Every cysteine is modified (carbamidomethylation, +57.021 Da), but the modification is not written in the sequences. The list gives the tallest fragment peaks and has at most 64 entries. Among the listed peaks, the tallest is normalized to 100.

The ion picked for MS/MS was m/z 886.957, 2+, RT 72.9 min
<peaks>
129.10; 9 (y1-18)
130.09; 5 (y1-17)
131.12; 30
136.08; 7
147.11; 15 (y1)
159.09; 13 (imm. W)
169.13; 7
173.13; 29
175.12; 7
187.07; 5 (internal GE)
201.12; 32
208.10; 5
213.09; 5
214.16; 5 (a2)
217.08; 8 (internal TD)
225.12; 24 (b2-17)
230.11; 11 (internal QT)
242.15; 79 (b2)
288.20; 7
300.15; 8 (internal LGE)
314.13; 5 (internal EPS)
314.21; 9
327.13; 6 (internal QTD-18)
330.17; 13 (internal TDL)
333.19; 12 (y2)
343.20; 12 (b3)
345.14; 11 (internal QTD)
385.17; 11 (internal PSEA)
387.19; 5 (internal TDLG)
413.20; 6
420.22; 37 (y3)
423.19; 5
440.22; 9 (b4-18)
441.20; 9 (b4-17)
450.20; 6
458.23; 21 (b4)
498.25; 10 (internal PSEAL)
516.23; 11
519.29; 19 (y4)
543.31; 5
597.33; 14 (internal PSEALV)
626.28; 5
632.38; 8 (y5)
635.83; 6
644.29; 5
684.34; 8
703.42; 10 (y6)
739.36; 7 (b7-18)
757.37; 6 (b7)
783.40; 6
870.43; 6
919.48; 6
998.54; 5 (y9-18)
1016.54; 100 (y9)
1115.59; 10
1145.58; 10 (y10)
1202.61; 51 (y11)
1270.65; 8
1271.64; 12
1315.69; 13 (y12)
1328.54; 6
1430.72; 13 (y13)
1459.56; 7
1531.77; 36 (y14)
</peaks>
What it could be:
1. IQTDLGEPSEALVSWK	very strong, 99%
Explained intensity: 71%; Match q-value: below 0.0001; Protein's organism: Myxococcus xanthus; Order not fixed by the main ion series: I1-Q2, P8-E10

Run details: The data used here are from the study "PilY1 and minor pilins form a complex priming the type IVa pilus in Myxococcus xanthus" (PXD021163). Organism of origin: Myxococcus xanthus DK 1622. Sample details: strain: DK1622 derivative. Proteins were digested with trypsin. The experiment used Q Exactive as its mass spectrometer.